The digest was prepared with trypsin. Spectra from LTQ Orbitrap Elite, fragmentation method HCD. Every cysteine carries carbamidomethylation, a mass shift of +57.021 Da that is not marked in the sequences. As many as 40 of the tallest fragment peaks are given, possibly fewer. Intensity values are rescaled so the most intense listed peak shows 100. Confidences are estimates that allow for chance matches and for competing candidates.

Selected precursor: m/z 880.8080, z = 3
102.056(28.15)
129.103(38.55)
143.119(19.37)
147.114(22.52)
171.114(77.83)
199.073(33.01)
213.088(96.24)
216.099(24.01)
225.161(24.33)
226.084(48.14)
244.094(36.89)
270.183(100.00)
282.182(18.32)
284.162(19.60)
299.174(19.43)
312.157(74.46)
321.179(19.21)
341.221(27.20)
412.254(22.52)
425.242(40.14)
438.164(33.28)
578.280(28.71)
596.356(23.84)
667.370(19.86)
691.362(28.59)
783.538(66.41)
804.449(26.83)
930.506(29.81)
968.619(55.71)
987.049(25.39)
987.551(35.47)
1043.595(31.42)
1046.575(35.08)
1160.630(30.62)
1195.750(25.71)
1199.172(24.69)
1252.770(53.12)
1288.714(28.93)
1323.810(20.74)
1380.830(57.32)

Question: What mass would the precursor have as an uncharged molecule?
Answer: 2639.402 Da. Working: subtract the proton mass 1.00728 from the m/z, then multiply by 3.

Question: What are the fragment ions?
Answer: 147.114 -> y1 +K, 321.179 -> y3 +SS, 578.280 -> y5 +EQ, 691.362 -> y6 +L, 804.449 -> y7 +L, 1160.630 -> y10 +DQL, 1288.714 -> y11 +K, 930.506 -> y16(2+), 987.049 -> y17(2+) +I, 1043.595 -> y18(2+) +L, 1199.172 -> y21(2+) +PDV, 244.094 -> b2 +EN, 129.103 -> y1-H2O, 226.084 -> b2-H2O, 438.164 -> b4-H2O, 102.056 -> a1, 216.099 -> a2, 312.157 -> PDV internal, 425.242 -> PDVL internal, 667.370 -> PDVLIE internal, 987.551 -> y17(2+) iso1

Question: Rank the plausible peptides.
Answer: ENPDVLIEISEIKDQLLLEQSSK (prob. 99%)

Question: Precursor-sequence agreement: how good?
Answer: Theoretical m/z = 880.8041, thus error = +4.4 ppm.